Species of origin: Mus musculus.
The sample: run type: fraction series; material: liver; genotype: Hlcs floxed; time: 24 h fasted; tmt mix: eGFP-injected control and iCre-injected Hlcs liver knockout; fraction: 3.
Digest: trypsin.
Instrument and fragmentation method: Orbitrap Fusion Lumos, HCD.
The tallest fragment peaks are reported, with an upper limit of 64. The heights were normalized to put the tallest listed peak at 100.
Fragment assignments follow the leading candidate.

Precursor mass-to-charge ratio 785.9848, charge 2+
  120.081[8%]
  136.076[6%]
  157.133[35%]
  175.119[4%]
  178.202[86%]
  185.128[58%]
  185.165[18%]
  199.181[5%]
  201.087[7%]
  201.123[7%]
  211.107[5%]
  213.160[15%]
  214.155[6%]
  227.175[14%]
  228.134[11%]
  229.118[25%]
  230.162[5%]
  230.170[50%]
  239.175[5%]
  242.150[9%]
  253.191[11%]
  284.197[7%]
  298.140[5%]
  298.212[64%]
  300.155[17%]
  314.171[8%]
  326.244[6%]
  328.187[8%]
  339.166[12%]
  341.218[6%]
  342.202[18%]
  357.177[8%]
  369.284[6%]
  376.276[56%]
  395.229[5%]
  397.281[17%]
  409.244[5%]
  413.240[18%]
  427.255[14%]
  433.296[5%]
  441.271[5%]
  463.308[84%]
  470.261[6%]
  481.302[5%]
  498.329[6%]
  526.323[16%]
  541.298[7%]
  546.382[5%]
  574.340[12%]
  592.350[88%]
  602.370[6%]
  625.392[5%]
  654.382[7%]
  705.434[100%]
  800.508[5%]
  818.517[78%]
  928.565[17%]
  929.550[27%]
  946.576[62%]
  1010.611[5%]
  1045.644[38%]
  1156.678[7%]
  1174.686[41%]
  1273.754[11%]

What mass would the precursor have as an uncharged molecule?
1569.955 Da. Working: subtract the proton mass 1.00728 from the m/z, then multiply by 2.

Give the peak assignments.
376.276 = y1, 463.308 = y2, 592.350 = y3, 705.434 = y4, 818.517 = y5, 946.576 = y6, 1045.644 = y7, 1174.686 = y8, 1273.754 = y9, 185.128 = b2, 298.212 = b3, 397.281 = b4, 526.323 = b5, 625.392 = b6, 574.340 = y3-H2O, 800.508 = y5-H2O, 928.565 = y6-H2O, 929.550 = y6-NH3, 1156.678 = y8-H2O, 157.133 = a2, 369.284 = a4, 498.329 = a5, 185.165 = int. LV-CO, 199.181 = int. LL-CO, 201.123 = int. VE-CO, 211.107 = int. VE-H2O, 213.160 = int. LV, 214.155 = int. QL-CO, 227.175 = int. LL, 228.134 = int. VQ, 229.118 = int. VE, 242.150 = int. QL, 326.244 = int. LLV, 328.187 = int. VEV, 339.166 = int. EVQ-H2O, 341.218 = int. VQL, 342.202 = int. LVE, 357.177 = int. EVQ, 441.271 = int. LVEV, 470.261 = int. EVQL, 230.170 = tag ion

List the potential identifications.
1) ALLVEVQLLESK[+229.1629]	0.99